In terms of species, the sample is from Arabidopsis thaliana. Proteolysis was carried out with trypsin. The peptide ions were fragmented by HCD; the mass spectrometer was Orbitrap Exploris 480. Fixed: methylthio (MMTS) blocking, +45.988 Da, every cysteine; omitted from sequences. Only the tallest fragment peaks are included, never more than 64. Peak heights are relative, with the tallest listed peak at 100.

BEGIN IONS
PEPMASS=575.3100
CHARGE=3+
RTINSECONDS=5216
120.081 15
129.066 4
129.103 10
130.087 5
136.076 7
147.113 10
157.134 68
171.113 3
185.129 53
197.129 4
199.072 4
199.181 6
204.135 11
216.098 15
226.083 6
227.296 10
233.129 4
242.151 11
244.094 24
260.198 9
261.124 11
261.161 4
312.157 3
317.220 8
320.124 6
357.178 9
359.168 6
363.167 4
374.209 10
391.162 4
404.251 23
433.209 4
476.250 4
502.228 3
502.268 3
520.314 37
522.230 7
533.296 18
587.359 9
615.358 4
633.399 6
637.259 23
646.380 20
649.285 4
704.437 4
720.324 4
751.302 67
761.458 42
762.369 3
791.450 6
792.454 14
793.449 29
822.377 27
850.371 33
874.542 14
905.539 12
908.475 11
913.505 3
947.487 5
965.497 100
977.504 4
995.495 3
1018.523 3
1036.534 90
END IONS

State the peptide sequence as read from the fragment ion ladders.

The precursor at m/z 575.3100 with charge 3+ has a neutral mass of 1722.908 Da.

y ions: C-terminus first, starting mass water plus a proton (19.018):
y1 147.113: +128.095 = K
y2 260.198: +113.085 = L/I
y4 520.314: +260.116 = perhaps L/I + M(+15.99), or P + Y (order unknown)
y5 633.399: +113.085 = L/I
y6 704.437: +71.038 = A
y7 761.458: +57.021 = G
y8 874.542: +113.084 = L/I
Final y -> MH+: 849.37 = a gap, not read here

b ions: N-terminus first, starting mass one proton (1.007):
b 359.168: +358.161 = a gap, not read here
b 522.230: +163.062 = Y
b 637.259: +115.029 = D
b 751.302: +114.043 = N
b 850.371: +99.069 = V

That gives [358.161]YDNVLGAL[260.116]LK; these steps do not settle the rest. Leu and Ile weigh the same, so both are written L.

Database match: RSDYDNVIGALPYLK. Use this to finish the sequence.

358.161 = RSD (calculated 358.160)
260.116 = PY (calculated 260.116)
Total: 1722.894 Da calculated, 1722.908 Da from the precursor.

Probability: 0.90
Labelled peaks: 147.113 y1, 260.198 y2, 520.314 y4, 633.399 y5, 704.437 y6, 761.458 y7, 874.542 y8, 359.168 b3, 522.230 b4, 637.259 b5, 751.302 b6, 850.371 b7, 129.103 y1-H2O, 130.087 y1-NH3, 502.228 b9-NH3++, 822.377 a7, 242.151 IGA internal, 374.209 LPY internal, 136.076 imm(Y)